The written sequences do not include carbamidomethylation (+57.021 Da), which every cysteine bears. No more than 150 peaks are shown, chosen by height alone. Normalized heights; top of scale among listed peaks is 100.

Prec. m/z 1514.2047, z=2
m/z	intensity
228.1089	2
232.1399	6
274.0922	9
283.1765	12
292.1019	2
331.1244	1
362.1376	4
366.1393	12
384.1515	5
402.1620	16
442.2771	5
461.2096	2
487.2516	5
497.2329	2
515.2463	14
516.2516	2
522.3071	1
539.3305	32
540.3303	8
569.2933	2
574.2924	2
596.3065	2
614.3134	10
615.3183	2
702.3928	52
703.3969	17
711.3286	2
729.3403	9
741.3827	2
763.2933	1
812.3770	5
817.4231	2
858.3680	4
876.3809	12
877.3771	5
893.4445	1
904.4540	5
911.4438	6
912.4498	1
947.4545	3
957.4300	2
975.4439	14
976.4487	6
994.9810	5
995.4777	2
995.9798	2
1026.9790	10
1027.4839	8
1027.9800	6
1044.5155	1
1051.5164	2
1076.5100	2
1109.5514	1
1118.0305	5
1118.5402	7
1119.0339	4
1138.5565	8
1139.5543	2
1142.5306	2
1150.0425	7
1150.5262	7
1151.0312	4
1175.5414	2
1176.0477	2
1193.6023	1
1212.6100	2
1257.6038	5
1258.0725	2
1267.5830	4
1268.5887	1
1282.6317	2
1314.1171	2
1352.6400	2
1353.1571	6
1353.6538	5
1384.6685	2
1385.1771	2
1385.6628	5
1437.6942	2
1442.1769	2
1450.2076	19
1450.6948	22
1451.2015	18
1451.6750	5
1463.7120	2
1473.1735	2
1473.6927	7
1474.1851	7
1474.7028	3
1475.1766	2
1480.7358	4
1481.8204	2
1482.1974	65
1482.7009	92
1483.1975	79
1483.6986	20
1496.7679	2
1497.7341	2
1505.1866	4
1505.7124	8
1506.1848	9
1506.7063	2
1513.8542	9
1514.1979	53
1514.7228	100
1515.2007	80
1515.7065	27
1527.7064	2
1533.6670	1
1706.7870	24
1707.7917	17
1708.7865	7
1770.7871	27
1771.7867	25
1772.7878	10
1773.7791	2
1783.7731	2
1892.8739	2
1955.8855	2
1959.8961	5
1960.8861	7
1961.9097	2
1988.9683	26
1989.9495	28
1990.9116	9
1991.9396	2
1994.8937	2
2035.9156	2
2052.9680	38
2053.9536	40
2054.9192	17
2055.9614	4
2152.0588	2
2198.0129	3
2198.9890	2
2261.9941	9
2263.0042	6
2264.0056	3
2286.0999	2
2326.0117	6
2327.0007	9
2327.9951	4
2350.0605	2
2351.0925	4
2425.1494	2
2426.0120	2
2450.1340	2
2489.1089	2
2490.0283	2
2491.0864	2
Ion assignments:
232.1399	y2
442.2771	y4
539.3305	y5
702.3928	y6
817.4231	y7
904.4540	y8
1051.5164	y9
1138.5565	y10
1267.5830	y11
1770.7871	y15
1955.8855	y17
2052.9680	y18
1026.9790	y18^2
2152.0588	y19
1076.5100	y19^2
1150.0425	y20^2
1384.6685	y25^2
1442.1769	y26^2
331.1244	b4
402.1620	b5
515.2463	b6
614.3134	b7
729.3403	b8
876.3809	b9
975.4439	b10
1257.6038	b13
2326.0117	b22
2489.1089	b23
522.3071	y5-17
1706.7870	y15-64
2035.9156	y18-17
994.9810	y18-64^2
1044.5155	y19-64^2
1118.0305	y20-64^2
384.1515	b5-18
497.2329	b6-18
596.3065	b7-18
711.3286	b8-18
812.3770	b9-64
858.3680	b9-18
911.4438	b10-64
957.4300	b10-18
2261.9941	b22-64
487.2516	a6
947.4545	a10
1482.1974	prec-64^2
1505.1866	prec-18^2
1505.7124	prec-17^2
1514.1979	prec^2
283.1765	int(PGK)
362.1376	int(VDM[Oxidation])
461.2096	int(VDM[Oxidation]V)
516.2516	b6 iso1
540.3303	y5 iso1
615.3183	b7 iso1
703.3969	y6 iso1
877.3771	b9 iso1
912.4498	b10-64 iso1
976.4487	b10 iso1
995.4777	y18-64^2 iso1
995.9798	y18-64^2 iso2
1027.4839	y18^2 iso1
1027.9800	y18^2 iso2
1118.5402	y20-64^2 iso1
1119.0339	y20-64^2 iso2
1139.5543	y10 iso1
1268.5887	y11 iso1
1385.1771	y25^2 iso1
1482.7009	prec-64^2 iso1
1483.1975	prec-64^2 iso2
1483.6986	prec-64^2 iso3
1707.7917	y15-64 iso1
1708.7865	y15-64 iso2
1771.7867	y15 iso1
1772.7878	y15 iso2
1773.7791	y15 iso3
2263.0042	b22-64 iso1
2264.0056	b22-64 iso2
2327.0007	b22 iso1
2327.9951	b22 iso2
Top candidate: SGDAAIVDM[Oxidation]VPGKPM[Oxidation]CVESFSDYPPLGR
Est. probability: 0.99
Runners-up: -
Modified residues: oxidation on M9 and oxidation on M15
Formula: C130H203N33O44S3
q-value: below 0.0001
Order not shown by the fragments: S1-G2, G12-K13, P14-V17, P25-L26, G27-R28

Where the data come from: Derived from Homo sapiens. Proteins were cut into peptides with trypsin. Tandem mass spectra were obtained on Q Exactive Plus by means of HCD fragmentation.